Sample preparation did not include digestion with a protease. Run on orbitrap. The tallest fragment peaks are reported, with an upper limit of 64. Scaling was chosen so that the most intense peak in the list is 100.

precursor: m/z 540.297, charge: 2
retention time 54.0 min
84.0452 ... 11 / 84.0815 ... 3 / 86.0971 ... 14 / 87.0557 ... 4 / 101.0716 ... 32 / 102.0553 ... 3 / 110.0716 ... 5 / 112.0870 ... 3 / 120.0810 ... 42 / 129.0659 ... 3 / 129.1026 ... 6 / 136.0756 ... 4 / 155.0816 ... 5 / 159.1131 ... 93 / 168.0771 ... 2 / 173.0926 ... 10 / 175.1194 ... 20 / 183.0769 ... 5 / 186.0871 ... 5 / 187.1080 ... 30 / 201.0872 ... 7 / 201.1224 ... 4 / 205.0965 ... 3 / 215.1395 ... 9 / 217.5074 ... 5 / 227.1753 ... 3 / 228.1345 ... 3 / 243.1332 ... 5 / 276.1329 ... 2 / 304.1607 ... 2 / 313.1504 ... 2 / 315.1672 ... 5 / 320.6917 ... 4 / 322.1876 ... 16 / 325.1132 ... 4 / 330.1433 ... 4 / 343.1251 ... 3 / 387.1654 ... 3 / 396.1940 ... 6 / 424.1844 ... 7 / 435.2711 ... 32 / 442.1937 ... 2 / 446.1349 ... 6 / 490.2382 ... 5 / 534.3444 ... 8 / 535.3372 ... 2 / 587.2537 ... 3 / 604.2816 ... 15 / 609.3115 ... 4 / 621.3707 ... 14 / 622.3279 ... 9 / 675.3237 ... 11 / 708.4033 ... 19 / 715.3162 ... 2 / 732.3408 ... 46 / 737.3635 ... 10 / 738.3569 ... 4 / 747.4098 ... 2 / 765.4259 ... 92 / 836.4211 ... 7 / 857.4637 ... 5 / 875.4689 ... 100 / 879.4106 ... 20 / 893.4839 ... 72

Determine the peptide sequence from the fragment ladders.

The 2+ precursor at m/z 540.297 corresponds to a neutral mass of 1078.579 Da.

y series, read from the C-terminus, starting from water plus a proton (19.018):
y1 175.1194: +156.1016 = R
y2 322.1876: +147.0682 = F
y3 435.2711: +113.0835 = L/I
y4 534.3444: +99.0733 = V
y5 621.3707: +87.0263 = S
y6 708.4033: +87.0326 = S
y7 765.4259: +57.0226 = G
y8 893.4839: +128.0580 = Q
From the final y ion to the whole peptide (MH+): 186.10 = a gap, perhaps S + V

b ions read from the N-terminal end; the starting point is a proton (1.007):
b2 187.1080: +186.1007 = a gap, perhaps S + V
b3 315.1672: +128.0592 = Q

Result: <gap 186.1007>QGSSVLFR, incomplete where a mass is shown. L = Leu or Ile.

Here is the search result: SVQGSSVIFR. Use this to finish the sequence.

- SV: calculated 186.100, observed 186.1007
The peptide's calculated mass is 1078.577 Da.

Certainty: very strong, 99%
Annotation: y8-H2O at 875.4689, a2 at 159.1131, y7 at 765.4259, y8 at 893.4839, Imm-F at 120.0810, y3 at 435.2711, Imm-Q at 101.0716, b2 at 187.1080, y1 at 175.1194, y6 at 708.4033, y2 at 322.1876, Imm-L/I at 86.0971, y5 at 621.3707, Imm-Q-NH3 at 84.0452, y4 at 534.3444, b3 at 315.1672, int. QG at 186.0871, int. VQ at 228.1345, Imm-R-NH3 at 112.0870, y7-H2O at 747.4098, b5-NH3 at 442.1937